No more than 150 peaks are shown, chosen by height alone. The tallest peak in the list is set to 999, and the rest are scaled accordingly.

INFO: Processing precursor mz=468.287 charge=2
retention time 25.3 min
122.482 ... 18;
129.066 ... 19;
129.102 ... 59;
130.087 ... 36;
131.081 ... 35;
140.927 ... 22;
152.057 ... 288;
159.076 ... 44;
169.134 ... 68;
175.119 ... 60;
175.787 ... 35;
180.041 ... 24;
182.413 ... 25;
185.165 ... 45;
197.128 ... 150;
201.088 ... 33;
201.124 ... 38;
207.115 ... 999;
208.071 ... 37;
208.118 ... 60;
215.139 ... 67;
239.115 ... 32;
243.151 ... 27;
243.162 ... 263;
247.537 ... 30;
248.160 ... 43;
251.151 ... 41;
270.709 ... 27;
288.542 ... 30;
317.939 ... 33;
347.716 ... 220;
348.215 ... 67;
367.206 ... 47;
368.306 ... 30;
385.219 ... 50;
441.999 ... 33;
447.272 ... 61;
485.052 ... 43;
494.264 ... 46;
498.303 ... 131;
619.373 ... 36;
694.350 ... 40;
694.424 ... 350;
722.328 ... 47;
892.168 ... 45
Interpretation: AGLPVIHTK - 0.99
Share of listed intensity explained: 28%
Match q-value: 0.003
Organism: Candidatus Thiodictyon
Order taken from the database: A1-G2, P4-V5, T8-K9
Annotation:
y6 694.424
y6++ 347.716
y4 498.303
y6++ isotope 348.215
int PVIH 447.272
y1-H2O 129.102
y3 385.219
y3-H2O 367.206
y2 248.160
y1-NH3 130.087
b2 129.066

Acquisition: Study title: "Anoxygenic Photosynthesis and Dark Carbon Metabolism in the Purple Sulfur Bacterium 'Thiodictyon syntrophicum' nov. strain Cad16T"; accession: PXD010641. Species of origin: Candidatus Thiodictyon syntrophicum str. Cad16. Sample conditions: strain: Cad16T; genome: GCA_002813775.1; material: cells from in situ dialysis bag culture; medium: autotrophic Pfennig's medium II; setting: Lake Cadagno chemocline, in situ. The proteins had been digested by trypsin. Acquired on Q Exactive with HCD.